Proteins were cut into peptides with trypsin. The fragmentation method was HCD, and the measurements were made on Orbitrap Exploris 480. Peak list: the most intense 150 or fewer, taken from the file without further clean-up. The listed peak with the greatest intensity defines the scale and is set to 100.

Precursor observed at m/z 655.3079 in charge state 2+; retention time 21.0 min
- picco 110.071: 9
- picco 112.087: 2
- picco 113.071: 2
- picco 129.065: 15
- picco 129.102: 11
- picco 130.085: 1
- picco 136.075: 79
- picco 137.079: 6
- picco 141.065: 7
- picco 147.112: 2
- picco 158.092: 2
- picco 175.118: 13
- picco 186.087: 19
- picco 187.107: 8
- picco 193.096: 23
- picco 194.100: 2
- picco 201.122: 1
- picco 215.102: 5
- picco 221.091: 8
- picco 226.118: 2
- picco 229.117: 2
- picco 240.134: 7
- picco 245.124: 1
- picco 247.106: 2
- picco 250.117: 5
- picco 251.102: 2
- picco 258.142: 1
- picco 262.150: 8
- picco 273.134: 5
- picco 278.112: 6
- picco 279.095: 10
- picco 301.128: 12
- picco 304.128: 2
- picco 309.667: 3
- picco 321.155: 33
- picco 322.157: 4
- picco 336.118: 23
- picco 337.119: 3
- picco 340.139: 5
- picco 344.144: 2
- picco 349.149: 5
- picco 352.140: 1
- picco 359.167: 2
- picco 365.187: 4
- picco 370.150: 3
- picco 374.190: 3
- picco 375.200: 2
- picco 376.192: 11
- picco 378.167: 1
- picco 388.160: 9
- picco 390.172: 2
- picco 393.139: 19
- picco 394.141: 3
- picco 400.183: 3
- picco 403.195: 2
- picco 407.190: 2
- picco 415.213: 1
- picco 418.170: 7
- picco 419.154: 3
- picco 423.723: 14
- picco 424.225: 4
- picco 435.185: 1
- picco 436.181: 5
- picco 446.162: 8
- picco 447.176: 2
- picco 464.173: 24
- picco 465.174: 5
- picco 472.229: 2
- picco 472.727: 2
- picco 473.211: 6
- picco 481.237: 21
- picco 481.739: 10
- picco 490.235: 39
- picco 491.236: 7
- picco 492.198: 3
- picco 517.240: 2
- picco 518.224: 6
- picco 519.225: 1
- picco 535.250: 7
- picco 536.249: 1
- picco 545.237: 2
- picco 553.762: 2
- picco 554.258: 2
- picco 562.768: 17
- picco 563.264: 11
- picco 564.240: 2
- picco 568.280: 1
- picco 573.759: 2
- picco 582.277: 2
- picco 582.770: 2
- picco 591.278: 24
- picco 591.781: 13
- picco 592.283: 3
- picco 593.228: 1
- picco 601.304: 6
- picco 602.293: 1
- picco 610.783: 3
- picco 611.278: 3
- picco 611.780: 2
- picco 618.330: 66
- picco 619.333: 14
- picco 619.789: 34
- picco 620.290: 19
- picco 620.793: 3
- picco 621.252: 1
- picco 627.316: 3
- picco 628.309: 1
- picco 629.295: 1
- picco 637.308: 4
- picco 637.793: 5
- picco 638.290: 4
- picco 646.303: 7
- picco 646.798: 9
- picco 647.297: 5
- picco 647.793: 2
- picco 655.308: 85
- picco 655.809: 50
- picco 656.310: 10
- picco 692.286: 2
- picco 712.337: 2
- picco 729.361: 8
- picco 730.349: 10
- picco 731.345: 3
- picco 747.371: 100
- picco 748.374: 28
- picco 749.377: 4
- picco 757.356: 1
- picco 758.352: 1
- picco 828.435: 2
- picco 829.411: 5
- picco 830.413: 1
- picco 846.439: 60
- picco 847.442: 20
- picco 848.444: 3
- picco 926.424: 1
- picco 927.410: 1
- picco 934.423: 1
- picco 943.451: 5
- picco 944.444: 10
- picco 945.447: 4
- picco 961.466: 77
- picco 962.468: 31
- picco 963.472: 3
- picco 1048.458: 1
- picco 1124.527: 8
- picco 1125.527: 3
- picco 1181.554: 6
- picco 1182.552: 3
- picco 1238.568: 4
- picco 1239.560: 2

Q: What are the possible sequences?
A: AGGYDVEKNNSR [99%]

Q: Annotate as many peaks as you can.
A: 175.12: y1; 262.15: y2; 376.19: y3; 490.24: y4; 618.33: y5; 747.37: y6; 374.19: y6++; 846.44: y7; 423.72: y7++; 961.47: y8; 481.24: y8++; 1124.53: y9; 562.77: y9++; 1181.55: y10; 591.28: y10++; 1238.57: y11; 619.79: y11++; 129.07: b2; 186.09: b3; 349.15: b4; 464.17: b5; 692.29: b7; 934.42: b9; 1048.46: b10; 245.12: y2-NH3; 359.17: y3-NH3; 472.23: y4-H2O; 473.21: y4-NH3; 601.30: y5-NH3; 729.36: y6-H2O; 730.35: y6-NH3; 365.19: y6-H2O++; 828.44: y7-H2O; 829.41: y7-NH3; 415.21: y7-NH3++; 943.45: y8-H2O; 944.44: y8-NH3; 553.76: y9-H2O++; 554.26: y9-NH3++; 582.28: y10-H2O++; 582.77: y10-NH3++; 610.78: y11-H2O++; 611.28: y11-NH3++; 446.16: b5-H2O; 545.24: b6-H2O; 158.09: a3; 321.16: a4; 436.18: a5; 646.30: parent-H2O++; 646.80: parent-NH3++; 655.31: parent++; 187.11: int(DV-CO); 193.10: int(GY-CO); 201.12: int(VE-CO); 215.10: int(DV); 221.09: int(GY); 229.12: int(VE); 240.13: int(EK-H2O); 251.10: int(YD-CO); 258.14: int(EK); 278.11: int(GGY); 279.10: int(YD); 336.12: int(GYD); 344.14: int(DVE); 378.17: int(YDV); 393.14: int(GGYD); 435.19: int(GYDV); 112.09: Imm-R-NH3; 136.08: Imm-Y; 137.08: Imm-Y isotope; 194.10: int(GY-CO) isotope; 322.16: a4 isotope; 337.12: int(GYD) isotope; 394.14: int(GGYD) isotope; 424.23: y7++ isotope; 465.17: b5 isotope; 481.74: y8++ isotope; 491.24: y4 isotope; 563.26: y9++ isotope; 591.78: y10++ isotope; 592.28: y10++ 2nd isotope; 611.78: y11-NH3++ isotope; 619.33: y5 isotope; 620.29: y11++ isotope; 620.79: y11++ 2nd isotope; 647.30: parent-NH3++ isotope; 655.81: parent++ isotope; 656.31: parent++ 2nd isotope; 748.37: y6 isotope; 749.38: y6 2nd isotope; 830.41: y7-NH3 isotope; 847.44: y7 isotope; 848.44: y7 2nd isotope; 945.45: y8-NH3 isotope; 962.47: y8 isotope; 963.47: y8 2nd isotope; 1125.53: y9 isotope; 1182.55: y10 isotope; 1239.56: y11 isotope